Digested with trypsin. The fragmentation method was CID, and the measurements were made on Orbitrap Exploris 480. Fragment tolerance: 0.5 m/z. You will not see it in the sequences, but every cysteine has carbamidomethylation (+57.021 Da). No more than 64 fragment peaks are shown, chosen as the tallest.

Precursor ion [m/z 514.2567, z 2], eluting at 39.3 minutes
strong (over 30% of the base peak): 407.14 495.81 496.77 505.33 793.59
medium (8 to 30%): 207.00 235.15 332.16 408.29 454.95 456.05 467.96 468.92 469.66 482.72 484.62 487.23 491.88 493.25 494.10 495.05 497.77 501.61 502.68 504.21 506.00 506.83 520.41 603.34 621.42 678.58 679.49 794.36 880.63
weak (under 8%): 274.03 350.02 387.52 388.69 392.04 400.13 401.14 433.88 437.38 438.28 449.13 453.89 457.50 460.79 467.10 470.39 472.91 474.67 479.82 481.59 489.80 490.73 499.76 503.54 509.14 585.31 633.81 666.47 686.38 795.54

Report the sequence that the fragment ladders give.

A precursor at m/z 514.2567 with charge 2+ means a neutral mass of 1026.499 Da.

y series (read from the C-terminus; start 19.018, water plus a proton):
y? 407.14: +388.12 = unidentified residues
y? 520.41: +113.27 = L/I
y? 678.58: +158.17 = perhaps A + S, or G + T (order unknown)
y? 793.59: +115.01 = D
y? 880.63: +87.04 = S
Interval from the last y ion to the full peptide (MH+): 146.88 = F

The b series goes from the N-terminus, and its starting value is a proton (1.007):
b2 235.15: +234.14 = perhaps A + Y, or F + S, or H + P, or M(+15.99) + S (order unknown)
b4 437.38: +202.23 = perhaps A + M, or D + S, or T + T (order unknown)
b6 621.42: +184.04 = perhaps A + L/I, or P + S (order unknown)
Final b -> MH+ less water: 388.08 = unidentified residues

Across the two ladders, b 437.38 to the complement of y 678.58: 87.45 = S
Across the two ladders, b 437.38 to the complement of y 520.41: 70.72 = A

Combined: FSDSAL[gap 388.12]. These steps give only the mass of each gap. L stands for leucine or isoleucine, which have the same mass.

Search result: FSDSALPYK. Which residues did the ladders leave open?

388.12: PYK, 388.211 by calculation
Total: 1026.502 Da calculated, 1026.499 Da from the precursor.

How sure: firm
Ion assignments: 235.15 -> b2, 332.16 -> b3-H2O, 407.14 -> y3, 408.29 -> y3 M+1, 437.38 -> b4, 505.33 -> parent-H2O²⁺, 520.41 -> y4, 603.34 -> b6-H2O, 621.42 -> b6, 678.58 -> y6, 793.59 -> y7, 880.63 -> y8